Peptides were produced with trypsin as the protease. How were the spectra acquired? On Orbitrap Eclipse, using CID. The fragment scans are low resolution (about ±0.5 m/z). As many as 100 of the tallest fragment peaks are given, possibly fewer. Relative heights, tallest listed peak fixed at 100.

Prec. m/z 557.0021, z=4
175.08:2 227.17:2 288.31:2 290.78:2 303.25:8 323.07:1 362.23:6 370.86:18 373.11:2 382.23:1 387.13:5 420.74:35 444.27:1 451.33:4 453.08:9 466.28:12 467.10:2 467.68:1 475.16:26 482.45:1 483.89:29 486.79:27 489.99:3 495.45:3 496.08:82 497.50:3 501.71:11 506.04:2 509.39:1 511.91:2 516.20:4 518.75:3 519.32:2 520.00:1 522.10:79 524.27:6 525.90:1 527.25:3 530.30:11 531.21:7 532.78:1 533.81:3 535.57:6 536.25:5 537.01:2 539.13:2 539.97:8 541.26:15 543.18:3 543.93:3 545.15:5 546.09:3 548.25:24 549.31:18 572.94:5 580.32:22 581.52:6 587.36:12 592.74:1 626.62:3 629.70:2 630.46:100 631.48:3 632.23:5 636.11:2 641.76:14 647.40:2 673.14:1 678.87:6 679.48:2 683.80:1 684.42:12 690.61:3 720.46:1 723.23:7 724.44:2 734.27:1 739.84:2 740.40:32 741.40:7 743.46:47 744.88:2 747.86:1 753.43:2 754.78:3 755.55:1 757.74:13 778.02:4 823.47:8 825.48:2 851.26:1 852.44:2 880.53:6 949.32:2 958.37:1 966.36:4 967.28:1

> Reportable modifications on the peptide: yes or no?
Yes. What should be reported: a TMTpro tag on the N-terminus, carbamidomethylation on C5 and carbamidomethylation on C10.

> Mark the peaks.
303.25: y2 +QR
466.28: y3 +Y
580.32: y4 +N
740.40: y5 +C[Carbamidomethyl]
370.86: y5++
966.36: y7 +PE
483.89: y7++
541.26: y8++ +D
630.46: b7++
420.74: b7+++
453.08: b8+++ +P
743.46: b9++ +E
496.08: b9+++
823.47: b10++ +C[Carbamidomethyl]
880.53: b11++ +N
587.36: b11+++
641.76: b12+++ +Y
684.42: b13+++ +Q
467.10: y3 iso1
741.40: y5 iso1
967.28: y7 iso1

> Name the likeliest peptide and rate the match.
1. [TMTpro]-EHYHC[Carbamidomethyl]LDPEC[Carbamidomethyl]NYQR, 0.99

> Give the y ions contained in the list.
y2, y3, y4, y5, y7 and y8.